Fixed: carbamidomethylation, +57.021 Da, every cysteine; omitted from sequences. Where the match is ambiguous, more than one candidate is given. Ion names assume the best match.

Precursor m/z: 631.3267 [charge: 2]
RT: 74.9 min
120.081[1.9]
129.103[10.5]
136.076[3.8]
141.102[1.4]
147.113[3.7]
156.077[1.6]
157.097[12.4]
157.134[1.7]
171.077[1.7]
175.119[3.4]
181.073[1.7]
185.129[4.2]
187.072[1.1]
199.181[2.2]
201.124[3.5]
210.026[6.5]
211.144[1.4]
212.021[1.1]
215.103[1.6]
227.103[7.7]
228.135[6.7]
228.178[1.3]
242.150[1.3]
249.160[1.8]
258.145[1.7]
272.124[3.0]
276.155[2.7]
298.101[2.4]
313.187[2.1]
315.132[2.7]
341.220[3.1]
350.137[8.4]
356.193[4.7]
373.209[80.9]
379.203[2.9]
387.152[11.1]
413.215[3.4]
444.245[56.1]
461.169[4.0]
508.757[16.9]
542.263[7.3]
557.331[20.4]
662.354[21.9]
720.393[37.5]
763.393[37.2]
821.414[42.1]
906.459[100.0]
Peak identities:
y1+: 147.113
y2+: 276.155
y3+: 373.209
y4+: 444.245
y5+: 557.331
y6+: 720.393
y8+: 906.459
b1+: 157.097
b2+: 228.135
b3+: 356.193
b4+: 413.215
b5+: 542.263
y2-H2O+: 258.145
y9-H2O++: 508.757
a1+: 129.103
int IA-CO: 157.134
int IA: 185.129
int GE: 187.072
int PE: 227.103
int QGE: 315.132
int GEY: 350.137
immonium Y: 136.076
Proposed sequence: [Carbamyl]-LAQGEYIAPEK (90%)
Elemental formula: C56H88N14O19
Calculated monoisotopic mass: 1260.6350 Da
Precursor mass error: +3.0 ppm
Share of listed intensity explained: 71%
Backbone bonds with an ion: 10 of 10

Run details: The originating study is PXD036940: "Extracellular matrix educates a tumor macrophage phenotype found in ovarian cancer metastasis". Sample species: Homo sapiens. The sample: clinical group: ovarian cancer metastasis; extract: ECM enrichment, urea solubilization, trypsin digest. Cleaved with trypsin. Acquisition instrument: Q Exactive.